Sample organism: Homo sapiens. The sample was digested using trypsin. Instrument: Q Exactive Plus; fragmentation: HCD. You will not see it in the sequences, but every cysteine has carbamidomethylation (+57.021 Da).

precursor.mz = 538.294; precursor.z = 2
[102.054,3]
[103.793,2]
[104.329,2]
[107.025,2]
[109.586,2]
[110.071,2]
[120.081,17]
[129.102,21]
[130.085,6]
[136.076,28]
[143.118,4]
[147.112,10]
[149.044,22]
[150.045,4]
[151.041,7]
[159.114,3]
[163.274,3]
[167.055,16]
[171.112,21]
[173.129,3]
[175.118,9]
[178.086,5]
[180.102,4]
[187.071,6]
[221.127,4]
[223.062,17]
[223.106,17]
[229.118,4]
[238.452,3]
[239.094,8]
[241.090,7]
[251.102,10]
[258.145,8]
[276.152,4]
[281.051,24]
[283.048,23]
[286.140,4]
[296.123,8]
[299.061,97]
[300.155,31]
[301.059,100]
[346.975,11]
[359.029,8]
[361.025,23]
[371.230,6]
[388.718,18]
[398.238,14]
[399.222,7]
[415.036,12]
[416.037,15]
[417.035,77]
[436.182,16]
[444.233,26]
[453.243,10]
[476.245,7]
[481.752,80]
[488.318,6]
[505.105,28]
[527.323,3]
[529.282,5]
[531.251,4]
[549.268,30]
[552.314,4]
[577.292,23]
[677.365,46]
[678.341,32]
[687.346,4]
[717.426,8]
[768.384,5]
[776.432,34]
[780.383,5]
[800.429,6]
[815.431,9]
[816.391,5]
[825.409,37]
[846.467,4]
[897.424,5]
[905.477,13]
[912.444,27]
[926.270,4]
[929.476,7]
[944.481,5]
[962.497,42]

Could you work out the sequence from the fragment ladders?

With a charge of 2+, the precursor at m/z 538.294 amounts to 1074.573 Da as a neutral molecule.

y series, reading in from the C-terminus, initial value water plus a proton (19.018):
y1 147.112: +128.094 = K
y2 276.152: +129.040 = E
y3 436.182: +160.030 = C(+57.02)
y4 549.268: +113.086 = L/I
y5 677.365: +128.097 = K
y6 776.432: +99.067 = V
y7 905.477: +129.045 = E
y8 962.497: +57.020 = G
Delta mass, final y ion to intact peptide (MH+): 113.08 = L/I

b ladder (N-terminus first), start = proton (1.007):
b2 171.112: +170.105 = a mass that would fit A + V, or G + L/I
b3 300.155: +129.043 = E
b4 399.222: +99.067 = V
b5 527.323: +128.101 = K
b7 800.429: +273.106 = a mass that would fit C(+57.02) + L/I, or S + W
b8 929.476: +129.047 = E
Last b -> MH+ - H2O (whole peptide): 128.09 = K

For the matched peptide, LGEVKLCEK, the calculated mass is 1074.574 Da. Caveat: nothing in these steps tells L from I.

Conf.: near certain
Ion assignments: 102.054 = immonium E; 129.102 = y1-H2O; 130.085 = y1-NH3; 143.118 = a2; 147.112 = y1; 171.112 = b2; 258.145 = y2-H2O; 276.152 = y2; 286.140 = internal-GEV; 300.155 = b3; 371.230 = a4; 388.718 = y6²⁺; 399.222 = b4; 436.182 = y3; 444.233 = y7-H2O²⁺; 453.243 = y7²⁺; 481.752 = y8²⁺; 527.323 = b5; 529.282 = parent-H2O²⁺; 531.251 = y4-H2O; 549.268 = y4; 677.365 = y5; 776.432 = y6; 800.429 = b7; 905.477 = y7; 912.444 = b8-NH3; 929.476 = b8; 944.481 = y8-H2O; 962.497 = y8